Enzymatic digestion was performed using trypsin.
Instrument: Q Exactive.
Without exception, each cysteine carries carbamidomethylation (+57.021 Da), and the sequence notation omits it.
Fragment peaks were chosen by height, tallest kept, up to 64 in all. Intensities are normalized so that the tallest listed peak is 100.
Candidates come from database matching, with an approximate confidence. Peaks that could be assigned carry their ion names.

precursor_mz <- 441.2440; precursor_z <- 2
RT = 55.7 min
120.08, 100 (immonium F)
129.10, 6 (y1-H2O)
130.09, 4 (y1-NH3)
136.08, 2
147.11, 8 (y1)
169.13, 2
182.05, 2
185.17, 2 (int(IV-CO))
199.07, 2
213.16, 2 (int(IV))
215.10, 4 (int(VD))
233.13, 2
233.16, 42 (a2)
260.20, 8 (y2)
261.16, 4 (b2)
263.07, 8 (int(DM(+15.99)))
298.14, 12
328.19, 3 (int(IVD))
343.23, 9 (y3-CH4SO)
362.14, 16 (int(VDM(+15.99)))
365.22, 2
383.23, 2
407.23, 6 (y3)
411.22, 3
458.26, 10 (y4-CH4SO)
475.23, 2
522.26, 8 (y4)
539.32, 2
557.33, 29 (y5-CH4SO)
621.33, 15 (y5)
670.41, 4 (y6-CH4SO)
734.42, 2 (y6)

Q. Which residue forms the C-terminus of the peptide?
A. Lysine (K).

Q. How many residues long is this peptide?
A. It contains 7 residues.

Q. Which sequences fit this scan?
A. FIVDM(+15.99)IK
Chance of being right: 99%
Alternatives: none close